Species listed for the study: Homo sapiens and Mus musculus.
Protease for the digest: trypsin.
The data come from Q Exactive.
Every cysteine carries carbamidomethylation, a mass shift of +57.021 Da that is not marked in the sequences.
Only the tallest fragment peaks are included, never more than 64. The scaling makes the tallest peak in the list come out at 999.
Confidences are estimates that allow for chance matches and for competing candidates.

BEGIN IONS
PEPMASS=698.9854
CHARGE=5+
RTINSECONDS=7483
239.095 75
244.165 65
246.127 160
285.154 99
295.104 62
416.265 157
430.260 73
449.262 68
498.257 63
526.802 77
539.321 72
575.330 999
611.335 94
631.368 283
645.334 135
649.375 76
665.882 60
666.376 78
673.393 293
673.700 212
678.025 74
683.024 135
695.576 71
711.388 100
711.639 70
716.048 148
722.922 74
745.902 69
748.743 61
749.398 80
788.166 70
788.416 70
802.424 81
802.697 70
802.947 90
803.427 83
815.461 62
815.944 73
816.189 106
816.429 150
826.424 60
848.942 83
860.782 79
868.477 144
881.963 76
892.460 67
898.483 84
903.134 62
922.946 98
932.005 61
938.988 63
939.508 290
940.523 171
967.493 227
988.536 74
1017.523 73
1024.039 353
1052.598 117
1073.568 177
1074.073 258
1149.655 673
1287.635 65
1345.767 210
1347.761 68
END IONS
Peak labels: 498.257 y_4; 611.335 y_5; 868.477 y_7; 939.508 y_8; 1052.598 y_9; 526.802 y_9 2+; 1149.655 y_10; 575.330 y_10 2+; 1345.767 y_12; 673.393 y_12 2+; 449.262 y_12 3+; 722.922 y_13 2+; 285.154 b_3; 649.375 b_6; 430.260 b_8 2+; 665.882 b_12 2+; 938.988 b_16 2+; 967.493 b_17 2+; 645.334 b_17 3+; 1024.039 b_18 2+; 683.024 b_18 3+; 1073.568 b_19 2+; 716.048 b_19 3+; 631.368 b_6-H2O; 695.576 p-NH3 5+; 539.321 PLAEK internal; 1074.073 b_19 2+ 13C
Hits:
#1 GNIVKHPLTQELKECEGIVPVPLAEKLYSTK: probable, 90%
Chemical formula: C157H260N40O47S
Error: +0.0 ppm
Explained intensity: 62%
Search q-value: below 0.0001
Protein match: Small ribosomal subunit protein bS6m (MRPS6, P82932)
Position in protein: 91-121